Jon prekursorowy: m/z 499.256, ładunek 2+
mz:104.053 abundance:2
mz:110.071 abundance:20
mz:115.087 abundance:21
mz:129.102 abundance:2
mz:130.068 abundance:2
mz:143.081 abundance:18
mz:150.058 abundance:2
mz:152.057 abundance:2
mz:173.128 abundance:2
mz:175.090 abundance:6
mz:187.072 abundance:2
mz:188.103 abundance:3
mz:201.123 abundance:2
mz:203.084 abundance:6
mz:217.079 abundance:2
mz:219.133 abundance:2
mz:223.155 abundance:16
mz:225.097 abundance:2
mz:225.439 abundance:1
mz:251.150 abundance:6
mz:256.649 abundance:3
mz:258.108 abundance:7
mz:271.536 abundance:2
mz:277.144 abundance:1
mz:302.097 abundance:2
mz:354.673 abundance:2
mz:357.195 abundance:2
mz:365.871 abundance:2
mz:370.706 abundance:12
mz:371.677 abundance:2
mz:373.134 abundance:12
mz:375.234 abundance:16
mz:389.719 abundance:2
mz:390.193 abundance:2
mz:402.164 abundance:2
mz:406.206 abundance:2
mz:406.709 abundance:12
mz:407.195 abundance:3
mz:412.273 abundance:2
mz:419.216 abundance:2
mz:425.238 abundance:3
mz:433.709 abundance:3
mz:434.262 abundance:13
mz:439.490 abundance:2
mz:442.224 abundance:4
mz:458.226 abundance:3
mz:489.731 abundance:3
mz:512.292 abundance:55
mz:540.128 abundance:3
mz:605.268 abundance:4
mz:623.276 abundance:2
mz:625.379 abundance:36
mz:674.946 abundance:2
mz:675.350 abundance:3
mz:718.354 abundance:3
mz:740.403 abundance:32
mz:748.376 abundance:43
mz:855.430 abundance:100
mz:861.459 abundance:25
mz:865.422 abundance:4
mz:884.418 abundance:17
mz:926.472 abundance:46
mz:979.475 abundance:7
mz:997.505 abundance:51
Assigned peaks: 219.133 y2; 375.234 y3; 512.292 y4; 256.649 y4^2; 625.379 y5; 740.403 y6; 370.706 y6^2; 855.430 y7; 926.472 y8; 143.081 b2; 258.108 b3; 373.134 b4; 623.276 b6; 390.193 b7^2; 433.709 b8^2; 201.123 y2-18; 419.216 y7-18^2; 605.268 b6-18; 115.087 a2; 997.505 precursor; 187.072 int. AD; 223.155 int. IH-28; 251.150 int. IH; 302.097 int. ADD; 110.071 immonium H
Top candidate: AADDIHRSL
Probability correct: 99%
Alternatives: none
Matched intensity: 70%
Cleavages seen: 8 of 8
From protein: Steroid receptor RNA activator 1 (SRA1, Q9HD15)
Protein positions: 163-171
Species: Homo sapiens
Measured neutral mass: 996.497 Da
Order not shown by the fragments: none

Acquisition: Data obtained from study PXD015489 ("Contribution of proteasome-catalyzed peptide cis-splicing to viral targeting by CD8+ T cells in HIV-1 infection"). Species of origin: Homo sapiens. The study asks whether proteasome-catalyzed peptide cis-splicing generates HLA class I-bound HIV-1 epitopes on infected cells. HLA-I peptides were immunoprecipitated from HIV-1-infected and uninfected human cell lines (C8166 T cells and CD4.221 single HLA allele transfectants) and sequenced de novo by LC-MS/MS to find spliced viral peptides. Sample details: strain: CD4.221 HLA-C*03:03 transfectant; material: B cell line cells; treatment: HIV-1 NL4-3 infection; extract: HLA class I-bound peptides (W6/32 immunoprecipitation). The peptides were analyzed without enzymatic digestion. Spectra were acquired on Orbitrap Fusion Lumos.